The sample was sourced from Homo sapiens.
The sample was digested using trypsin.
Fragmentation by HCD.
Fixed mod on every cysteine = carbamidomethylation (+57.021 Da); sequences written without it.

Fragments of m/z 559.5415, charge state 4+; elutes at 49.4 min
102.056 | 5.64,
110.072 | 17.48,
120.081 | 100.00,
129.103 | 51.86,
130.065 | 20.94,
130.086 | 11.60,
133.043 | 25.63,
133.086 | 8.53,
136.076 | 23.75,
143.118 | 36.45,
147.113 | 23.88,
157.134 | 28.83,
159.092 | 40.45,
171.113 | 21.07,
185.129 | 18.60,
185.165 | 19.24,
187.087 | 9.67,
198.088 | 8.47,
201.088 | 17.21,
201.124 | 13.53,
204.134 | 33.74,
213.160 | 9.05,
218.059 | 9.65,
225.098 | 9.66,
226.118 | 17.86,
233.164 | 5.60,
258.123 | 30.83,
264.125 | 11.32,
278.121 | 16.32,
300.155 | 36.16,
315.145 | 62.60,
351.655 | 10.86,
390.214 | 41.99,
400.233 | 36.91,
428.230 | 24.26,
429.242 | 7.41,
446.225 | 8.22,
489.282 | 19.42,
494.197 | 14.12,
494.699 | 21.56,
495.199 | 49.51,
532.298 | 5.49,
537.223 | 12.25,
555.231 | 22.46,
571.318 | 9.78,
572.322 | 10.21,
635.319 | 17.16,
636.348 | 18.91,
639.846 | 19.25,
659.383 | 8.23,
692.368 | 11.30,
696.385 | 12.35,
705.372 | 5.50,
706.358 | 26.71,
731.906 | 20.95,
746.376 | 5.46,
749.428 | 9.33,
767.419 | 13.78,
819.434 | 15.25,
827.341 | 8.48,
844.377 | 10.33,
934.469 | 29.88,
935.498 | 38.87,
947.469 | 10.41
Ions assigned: 147.113 = y1 +K, 204.134 = y2 +G, 390.214 = y3 +W, 489.282 = y4 +V, 636.348 = y5 +F, 749.428 = y6 +L, 935.498 = y8 +GE, 532.298 = y9++ +K, 639.846 = y11++ +TN, 696.385 = y12++ +L, 731.906 = y13++ +A, 767.419 = y14++ +A, 692.368 = y19+++, 218.059 = b2 +CG, 555.231 = b5 +LSH, 278.121 = b5++, 351.655 = b6++ +F, 844.377 = b8 +AA, 129.103 = y1-H2O, 130.086 = y1-NH3, 537.223 = b5-H2O, 133.043 = a1, 143.118 = internal-GL-CO, 157.134 = internal-AL-CO, 171.113 = internal-GL, 185.129 = internal-AL, 201.124 = internal-LS, 225.098 = internal-SH, 300.155 = internal-GEL, 102.056 = Imm-E, 110.072 = Imm-H, 120.081 = Imm-F, 159.092 = Imm-W
Assignment: CGLSHFAALTNKGELFVWGK, firm
Modified residues: only the fixed ones | Chemical formula: C103H155N27O27S | Calculated mass: 2234.1306 Da | Mass error: +2.8 ppm | Share of listed intensity explained: 58% | Bonds covered: 15 of 19 | Source protein: RCC1-like G exchanging factor-like protein (RCC1L, Q96I51) | Position in protein: 401-420 | Measured neutral mass: 2234.137 Da | Order not shown by the fragments: L3-H5, T10-N11, G13-E14